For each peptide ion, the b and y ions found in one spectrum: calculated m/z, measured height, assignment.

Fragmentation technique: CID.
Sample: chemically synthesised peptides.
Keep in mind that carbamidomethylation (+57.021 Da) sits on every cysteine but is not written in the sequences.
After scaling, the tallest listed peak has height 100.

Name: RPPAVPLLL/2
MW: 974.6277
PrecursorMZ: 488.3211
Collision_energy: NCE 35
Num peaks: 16
245.186 5 y2
254.161 1 b2
261.163 1 b5²⁺
309.690 1 b6²⁺
358.270 1 y3
366.232 3 b7²⁺
422.774 100 b8²⁺
455.323 17 y4
521.319 18 b5
554.391 1 y5
618.372 1 b6
625.428 1 y6
722.481 1 y7
731.456 12 b7
819.534 1 y8
844.540 9 b8

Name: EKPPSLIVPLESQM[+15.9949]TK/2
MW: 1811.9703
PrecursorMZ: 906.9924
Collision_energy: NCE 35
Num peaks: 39
258.145 1 b2
355.198 1 b3
395.196 1 y3
432.763 1 b8²⁺
452.250 1 b4
475.237 1 y8²⁺
481.289 1 b9²⁺
523.254 1 y4
539.282 1 b5
581.313 1 y10²⁺
602.353 1 b11²⁺
610.286 3 y5
637.855 1 y11²⁺
652.366 1 b6
681.371 1 y12²⁺
729.897 1 y13²⁺
739.329 1 y6
765.451 2 b7
778.424 100 y14²⁺
783.416 1 b14²⁺
833.940 1 b15²⁺
842.471 3 y15²⁺
852.413 1 y7
864.519 5 b8
949.466 20 y8
961.572 1 b9
1048.534 8 y9
1074.656 1 b10
1161.618 4 y10
1203.698 2 b11
1274.702 1 y11
1290.730 1 b12
1361.734 2 y12
1418.789 1 b13
1458.787 2 y13
1555.840 2 y14
1565.824 1 b14
1666.872 1 b15
1683.935 1 y15

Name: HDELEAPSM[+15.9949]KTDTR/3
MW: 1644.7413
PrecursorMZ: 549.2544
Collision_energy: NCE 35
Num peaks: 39
175.119 1 y1
191.572 1 b3²⁺
196.100 1 y3²⁺
248.114 1 b4²⁺
253.093 6 b2
276.167 66 y2
310.672 1 y5²⁺
312.635 1 b5²⁺
348.153 1 b6²⁺
382.136 1 b3
384.189 1 y6²⁺
391.194 1 y3
396.680 1 b7²⁺
427.705 1 y7²⁺
440.196 1 b8²⁺
476.232 6 y8²⁺
492.241 5 y4
495.220 3 b4
511.750 23 y9²⁺
513.714 1 b9²⁺
576.272 1 y10²⁺
577.761 1 b10²⁺
620.336 2 y5
624.262 17 b5
628.285 1 b11²⁺
632.814 3 y11²⁺
685.798 100 b12²⁺
695.299 12 b6
697.335 8 y12²⁺
736.322 1 b13²⁺
754.849 11 y13²⁺
767.372 1 y6
792.352 1 b7
854.404 1 y7
879.384 1 b8
951.456 2 y8
1022.494 1 y9
1026.420 1 b9
1151.536 1 y10

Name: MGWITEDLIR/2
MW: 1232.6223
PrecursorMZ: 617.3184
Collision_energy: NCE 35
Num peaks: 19
175.119 1 y1
189.069 1 b2
288.203 6 y2
375.149 41 b3
401.287 5 y3
430.248 1 y7²⁺
488.233 18 b4
516.314 11 y4
523.287 22 y8²⁺
551.798 2 y9²⁺
645.357 23 y5
718.323 3 b6
746.404 100 y6
833.350 3 b7
859.488 48 y7
946.434 4 b8
1045.568 5 y8
1059.518 7 b9
1102.589 9 y9